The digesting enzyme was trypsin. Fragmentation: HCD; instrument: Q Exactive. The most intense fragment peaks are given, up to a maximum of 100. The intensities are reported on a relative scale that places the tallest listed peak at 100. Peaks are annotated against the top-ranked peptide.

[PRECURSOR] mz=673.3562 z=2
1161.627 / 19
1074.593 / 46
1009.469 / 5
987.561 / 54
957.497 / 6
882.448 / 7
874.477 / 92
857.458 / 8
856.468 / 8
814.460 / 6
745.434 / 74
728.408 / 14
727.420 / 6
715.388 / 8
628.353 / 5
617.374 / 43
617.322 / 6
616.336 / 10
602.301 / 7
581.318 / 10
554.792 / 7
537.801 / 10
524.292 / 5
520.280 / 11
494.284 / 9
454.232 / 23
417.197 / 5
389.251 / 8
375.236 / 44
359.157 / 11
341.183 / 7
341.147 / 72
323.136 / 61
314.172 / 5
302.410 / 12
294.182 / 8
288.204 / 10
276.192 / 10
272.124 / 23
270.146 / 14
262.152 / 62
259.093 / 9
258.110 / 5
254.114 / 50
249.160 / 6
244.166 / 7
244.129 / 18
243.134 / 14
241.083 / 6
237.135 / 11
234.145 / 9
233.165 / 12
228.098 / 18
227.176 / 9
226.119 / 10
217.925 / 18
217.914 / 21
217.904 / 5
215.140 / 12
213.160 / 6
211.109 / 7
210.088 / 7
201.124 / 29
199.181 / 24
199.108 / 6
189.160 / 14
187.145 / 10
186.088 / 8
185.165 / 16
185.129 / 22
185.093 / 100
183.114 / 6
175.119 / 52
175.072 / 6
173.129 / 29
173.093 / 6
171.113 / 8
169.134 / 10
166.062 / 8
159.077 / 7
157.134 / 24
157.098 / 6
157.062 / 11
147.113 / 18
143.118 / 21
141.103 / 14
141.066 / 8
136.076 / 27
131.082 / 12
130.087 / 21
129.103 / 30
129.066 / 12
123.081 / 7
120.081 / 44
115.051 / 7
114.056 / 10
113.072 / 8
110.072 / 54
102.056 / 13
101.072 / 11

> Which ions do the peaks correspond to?
| m/z | ion |
|---|---|
| 175.119 | y1 +R |
| 262.152 | y2 +S |
| 375.236 | y3 +L |
| 617.374 | y4 +K(gg) |
| 745.434 | y5 +Q |
| 874.477 | y6 +E |
| 987.561 | y7 +L |
| 494.284 | y7²⁺ |
| 1074.593 | y8 +S |
| 537.801 | y8²⁺ |
| 1161.627 | y9 +S |
| 581.318 | y9²⁺ |
| 114.056 | b1 +(ac)-A |
| 185.093 | b2 +A |
| 272.124 | b3 +S |
| 359.157 | b4 +S |
| 727.420 | y5-H2O |
| 728.408 | y5-NH3 |
| 856.468 | y6-H2O |
| 857.458 | y6-NH3 |
| 254.114 | b3-H2O |
| 341.147 | b4-H2O |
| 454.232 | b5-H2O |
| 157.098 | a2 |
| 244.129 | a3 |
| 131.082 | int. AS-CO |
| 141.066 | int. AS-H2O |
| 157.062 | int. SS-H2O |
| 159.077 | int. AS |
| 173.129 | int. SL-CO |
| 175.072 | int. SS |
| 183.114 | int. SL-H2O |
| 201.124 | int. SL |
| 215.140 | int. LE-CO |
| 243.134 | int. LE |
| 258.110 | int. EQ |
| 417.197 | int. SSLE |
| 101.072 | immonium Q |
| 102.056 | immonium E |

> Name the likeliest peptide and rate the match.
{"(ac)-AASSLEQK(gg)LSR": 0.99}